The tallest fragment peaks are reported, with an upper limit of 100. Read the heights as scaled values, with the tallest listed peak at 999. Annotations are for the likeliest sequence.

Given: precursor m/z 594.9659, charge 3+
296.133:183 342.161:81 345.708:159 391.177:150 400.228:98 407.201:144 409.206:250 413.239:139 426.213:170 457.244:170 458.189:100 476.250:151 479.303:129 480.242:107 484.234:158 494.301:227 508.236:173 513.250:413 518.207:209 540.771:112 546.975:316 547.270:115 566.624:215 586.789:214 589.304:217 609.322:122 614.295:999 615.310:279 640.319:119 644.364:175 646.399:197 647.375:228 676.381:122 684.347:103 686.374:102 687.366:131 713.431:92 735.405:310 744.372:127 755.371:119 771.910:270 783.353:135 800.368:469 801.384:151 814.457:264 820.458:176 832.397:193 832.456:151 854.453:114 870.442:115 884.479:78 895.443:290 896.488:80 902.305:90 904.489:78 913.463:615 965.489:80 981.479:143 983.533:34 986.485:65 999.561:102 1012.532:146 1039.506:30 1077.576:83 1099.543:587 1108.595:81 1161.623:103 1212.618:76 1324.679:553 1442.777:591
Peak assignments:
426.213 y3
513.250 y4
614.295 y5
800.368 y6
913.463 y7
457.244 y7²⁺
1099.543 y8
1212.618 y9
458.189 b5
684.347 b7
870.442 b8
983.533 b9
783.353 y6-NH3
895.443 y7-H2O
589.304 prec-NH3³⁺
413.239 int(N(deam)AIL)
Sequence: SPSN(deam)AILWLWTSHNR
Confidence in the match: probable, 90%
Calculated monoisotopic mass: 1781.8849 Da; Intensity explained: 34%; Cleavages seen: 8 of 14; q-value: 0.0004; Protein match: Sulfhydryl oxidase 1 (Qsox1, Q8BND5); Location: 472-486; Species: Mus musculus; Neutral mass: 1781.876 Da

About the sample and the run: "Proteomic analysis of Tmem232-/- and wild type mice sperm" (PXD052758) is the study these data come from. Organism of origin: Mus musculus. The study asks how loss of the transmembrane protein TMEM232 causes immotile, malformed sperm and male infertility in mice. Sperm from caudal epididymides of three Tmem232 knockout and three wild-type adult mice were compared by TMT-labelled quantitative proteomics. Sample details: material: sperm from caudal epididymis; time: 8 weeks old; multiplexed genotypes: Tmem232 knockout and wild type. The proteins underwent trypsin digestion. Instrument for these spectra: timsTOF Pro. These are deconvoluted peaks, so an ion of higher charge, the precursor included, can appear at its 1+ m/z.